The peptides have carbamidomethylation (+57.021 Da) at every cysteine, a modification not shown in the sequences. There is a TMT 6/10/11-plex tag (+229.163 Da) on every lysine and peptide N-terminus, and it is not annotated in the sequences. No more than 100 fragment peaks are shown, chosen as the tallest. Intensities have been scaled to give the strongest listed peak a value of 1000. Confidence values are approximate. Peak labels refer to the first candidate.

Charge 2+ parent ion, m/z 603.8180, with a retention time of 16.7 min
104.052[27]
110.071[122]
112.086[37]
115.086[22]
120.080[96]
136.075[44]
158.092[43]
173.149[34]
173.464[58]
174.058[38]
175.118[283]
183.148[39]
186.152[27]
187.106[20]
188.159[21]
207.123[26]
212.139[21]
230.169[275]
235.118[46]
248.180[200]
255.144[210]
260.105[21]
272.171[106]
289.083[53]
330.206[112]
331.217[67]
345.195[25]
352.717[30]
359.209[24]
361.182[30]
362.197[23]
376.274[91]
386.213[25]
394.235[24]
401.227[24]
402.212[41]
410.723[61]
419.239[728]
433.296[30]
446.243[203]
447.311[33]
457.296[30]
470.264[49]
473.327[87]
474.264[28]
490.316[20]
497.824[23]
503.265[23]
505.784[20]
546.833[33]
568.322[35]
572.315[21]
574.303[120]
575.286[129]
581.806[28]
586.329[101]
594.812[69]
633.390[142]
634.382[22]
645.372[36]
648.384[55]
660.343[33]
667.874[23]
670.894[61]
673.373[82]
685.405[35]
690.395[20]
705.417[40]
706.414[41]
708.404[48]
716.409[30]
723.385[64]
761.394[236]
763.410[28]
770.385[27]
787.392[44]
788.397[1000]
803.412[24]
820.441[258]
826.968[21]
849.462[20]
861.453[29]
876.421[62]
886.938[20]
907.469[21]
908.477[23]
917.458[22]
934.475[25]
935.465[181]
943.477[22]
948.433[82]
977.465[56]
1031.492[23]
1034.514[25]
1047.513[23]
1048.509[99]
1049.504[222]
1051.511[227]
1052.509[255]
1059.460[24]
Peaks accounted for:
m/z 175.118: y1
m/z 272.171: y2
m/z 419.239: y3
m/z 761.394: y7
m/z 876.421: y8
m/z 331.217: b1
m/z 446.243: b2
m/z 503.265: b3
m/z 574.303: b4
m/z 673.373: b5
m/z 788.397: b6
m/z 935.465: b7
m/z 158.092: y1-NH3
m/z 255.144: y2-NH3
m/z 401.227: y3-H2O
m/z 402.212: y3-NH3
m/z 770.385: b6-H2O
m/z 917.458: b7-H2O
m/z 645.372: a5
m/z 907.469: a7
m/z 594.812: p-H2O^2
m/z 112.086: R-NH3 immonium
m/z 120.080: F immonium
m/z 230.169: whole tag
m/z 908.477: a7 iso1
Best hit: TDGAVDFPR - confident
Mods: only the fixed ones; Precursor error: -2.4 ppm; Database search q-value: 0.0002; Source protein: FHA domain-containing protein (CTHT_0004180, G0RZU1); Position in protein: 109-117; Protein's organism: Chaetomium thermophilum; Precursor neutral mass: 1205.621 Da

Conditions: Taxonomy: Thermochaetoides thermophila. Conditions of this sample: strain: CGMCC 3.17990; material: mycelium; medium: CCM medium; time: 3 days growth; temperature: 30, 50 and 55 °C mixed in one TMT set; fraction: 9. The protease used was trypsin. Peptides were fragmented with HCD and the spectra were recorded on Q Exactive Plus.